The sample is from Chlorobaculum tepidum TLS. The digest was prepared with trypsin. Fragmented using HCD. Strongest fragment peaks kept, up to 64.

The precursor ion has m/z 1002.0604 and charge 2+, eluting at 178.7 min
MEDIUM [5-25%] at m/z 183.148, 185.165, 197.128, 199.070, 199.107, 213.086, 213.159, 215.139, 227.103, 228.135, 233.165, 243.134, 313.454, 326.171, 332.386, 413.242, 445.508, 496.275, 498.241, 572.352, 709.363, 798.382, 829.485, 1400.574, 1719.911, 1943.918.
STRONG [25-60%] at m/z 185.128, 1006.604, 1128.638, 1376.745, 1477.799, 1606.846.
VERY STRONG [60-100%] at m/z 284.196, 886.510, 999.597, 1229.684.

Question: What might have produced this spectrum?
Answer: IAVIETFTELGSGINVALR - 99%

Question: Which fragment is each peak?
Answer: b2+ at 185.13; internal-VI-CO at 185.17; internal-VI at 213.16; internal-IE-CO at 215.14; internal-IN at 228.14; internal-IE at 243.13; b3+ at 284.20; internal-AVIE at 413.24; y5+ at 572.35; y8+ at 829.49; y9+ at 886.51; y10+ at 999.60; y11+ at 1128.64; y12+ at 1229.68; y13+ at 1376.75; y14+ at 1477.80; y15+ at 1606.85; y16+ at 1719.91

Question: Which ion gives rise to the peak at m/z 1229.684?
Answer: m/z 1229.684 is assigned as y12+, that is, the last 12 residues (TELGSGINVALR), charge 1+.

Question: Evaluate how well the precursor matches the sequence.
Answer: The theoretical m/z is 1002.0622, which gives an error of -1.8 ppm.

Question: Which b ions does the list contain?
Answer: b2 and b3.